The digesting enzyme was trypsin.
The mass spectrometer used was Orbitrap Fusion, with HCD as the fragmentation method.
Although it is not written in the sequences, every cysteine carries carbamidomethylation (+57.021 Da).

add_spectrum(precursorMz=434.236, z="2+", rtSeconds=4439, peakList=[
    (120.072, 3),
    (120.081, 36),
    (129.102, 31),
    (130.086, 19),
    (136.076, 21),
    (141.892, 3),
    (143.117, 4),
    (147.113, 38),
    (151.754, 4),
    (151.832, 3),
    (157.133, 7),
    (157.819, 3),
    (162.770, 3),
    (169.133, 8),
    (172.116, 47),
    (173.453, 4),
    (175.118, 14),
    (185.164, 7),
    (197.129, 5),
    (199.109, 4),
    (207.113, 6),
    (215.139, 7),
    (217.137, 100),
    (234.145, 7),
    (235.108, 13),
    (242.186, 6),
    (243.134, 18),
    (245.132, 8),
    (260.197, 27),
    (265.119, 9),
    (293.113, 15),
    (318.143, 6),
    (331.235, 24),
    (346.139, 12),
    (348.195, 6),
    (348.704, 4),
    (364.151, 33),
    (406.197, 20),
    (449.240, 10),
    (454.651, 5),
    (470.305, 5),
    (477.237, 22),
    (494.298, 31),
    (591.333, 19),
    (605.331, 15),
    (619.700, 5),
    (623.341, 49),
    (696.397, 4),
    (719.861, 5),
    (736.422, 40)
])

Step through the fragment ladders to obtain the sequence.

The uncharged mass of the precursor at m/z 434.236 (2+) is 866.457 Da.

y series, reading in from the C-terminus, initial value water plus a proton (19.018):
y1 147.113: +128.095 = K
y2 260.197: +113.084 = L/I
y3 331.235: +71.038 = A
y4 494.298: +163.063 = Y
y5 623.341: +129.043 = E
y6 736.422: +113.081 = L/I
Subtracting the last y ion from MH+: 131.04 = M

The matched sequence, MLEYALK, has a theoretical mass of 866.457 Da. Caveat: nothing in these steps tells L from I.

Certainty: 99%
Assigned peaks: y1-H2O+ at 129.102 | y1-NH3+ at 130.086 | Y immonium at 136.076 | y1+ at 147.113 | internal-YA-CO at 207.113 | internal-LE-CO at 215.139 | a2+ at 217.137 | internal-YA at 235.108 | y2-H2O+ at 242.186 | internal-LE at 243.134 | b2+ at 245.132 | y2+ at 260.197 | internal-EY-CO at 265.119 | internal-EY at 293.113 | y3+ at 331.235 | internal-EYA-H2O at 346.139 | internal-YAL at 348.195 | internal-EYA at 364.151 | internal-LEY at 406.197 | internal-LEYA at 477.237 | y4+ at 494.298 | y5-H2O+ at 605.331 | y5+ at 623.341 | y6+ at 736.422